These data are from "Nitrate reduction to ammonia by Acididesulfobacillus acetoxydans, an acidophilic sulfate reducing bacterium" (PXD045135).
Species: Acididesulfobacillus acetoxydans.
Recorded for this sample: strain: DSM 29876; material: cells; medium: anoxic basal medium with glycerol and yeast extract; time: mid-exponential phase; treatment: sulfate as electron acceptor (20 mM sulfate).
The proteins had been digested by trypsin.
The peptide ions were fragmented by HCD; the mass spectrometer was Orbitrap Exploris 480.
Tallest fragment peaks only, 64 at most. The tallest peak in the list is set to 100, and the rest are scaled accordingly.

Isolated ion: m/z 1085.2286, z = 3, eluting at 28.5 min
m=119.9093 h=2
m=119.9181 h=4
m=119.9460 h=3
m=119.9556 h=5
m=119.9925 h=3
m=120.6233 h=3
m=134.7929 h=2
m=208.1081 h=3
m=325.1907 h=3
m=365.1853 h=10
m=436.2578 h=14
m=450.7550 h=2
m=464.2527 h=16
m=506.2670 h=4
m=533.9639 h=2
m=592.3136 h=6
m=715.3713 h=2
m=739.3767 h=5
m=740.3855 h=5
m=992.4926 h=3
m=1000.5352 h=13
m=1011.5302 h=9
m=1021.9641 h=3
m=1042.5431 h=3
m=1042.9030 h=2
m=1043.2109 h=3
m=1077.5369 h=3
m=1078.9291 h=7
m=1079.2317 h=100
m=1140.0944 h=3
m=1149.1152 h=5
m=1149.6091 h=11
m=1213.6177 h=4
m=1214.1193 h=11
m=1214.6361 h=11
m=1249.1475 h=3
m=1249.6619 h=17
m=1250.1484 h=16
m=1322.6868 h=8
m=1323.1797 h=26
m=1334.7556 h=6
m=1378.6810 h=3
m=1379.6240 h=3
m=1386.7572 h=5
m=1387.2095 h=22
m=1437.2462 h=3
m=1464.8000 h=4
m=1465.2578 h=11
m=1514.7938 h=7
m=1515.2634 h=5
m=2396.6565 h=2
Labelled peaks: 208.11 is b2-H2O | 325.19 is b3 | 365.19 is b4-NH3 | 464.25 is b5-NH3 | 506.27 is y11(2+) | 592.31 is b6-H2O | 739.38 is b7-H2O | 1000.54 is y20(2+) | 1011.53 is y11 | 1042.54 is y31(3+) | 1079.23 is parent-H2O(3+) | 1140.09 is y23-H2O(2+) | 1149.12 is y23(2+) | 1149.61 is y23(2+) 13C | 1213.62 is y24(2+) | 1214.12 is y24(2+) 13C | 1249.15 is y25(2+) | 1322.69 is y26(2+) | 1334.76 is y14 | 1378.68 is y27-NH3(2+) | 1387.21 is y27(2+) | 1465.26 is y29(2+) | 1514.79 is y30(2+)
Plausible peptides:
#1 QPVGVQ(deam)FAEEPAPPERGEPILPAEGSLAGGPR | fair, 80%
Measured neutral mass: 3252.664 Da